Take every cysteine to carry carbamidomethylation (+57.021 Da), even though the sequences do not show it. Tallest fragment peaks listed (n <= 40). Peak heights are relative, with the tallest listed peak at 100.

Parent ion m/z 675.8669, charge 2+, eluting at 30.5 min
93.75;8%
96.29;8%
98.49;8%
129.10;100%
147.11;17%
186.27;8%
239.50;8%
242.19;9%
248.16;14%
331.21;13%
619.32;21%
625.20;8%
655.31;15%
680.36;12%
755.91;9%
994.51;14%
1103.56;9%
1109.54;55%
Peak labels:
mz,ion
147.11,y_1 +K
248.16,y_2 +T
680.36,y_6
994.51,y_9 +ADK
1109.54,y_10 +D
619.32,y_11(2+) +K
242.19,b_2 +LK
1103.56,b_10
129.10,y_1-H2O
Likeliest peptide: LKDADKFGEVTK
Probability correct: 99%
Also possible: none found
PTMs: none
Elemental formula: C60H99N15O20
Calculated monoisotopic mass: 1349.7191 Da
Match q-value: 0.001
Taxon: Bacillus atrophaeus

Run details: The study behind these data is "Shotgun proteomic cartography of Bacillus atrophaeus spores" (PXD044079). organism=Bacillus atrophaeus ATCC 9372. Sample details: strain: ATCC 9372; material: spores; extract: SDS-PAGE single band, trypsin digest. Protease: trypsin. Instrument used: Q Exactive HF.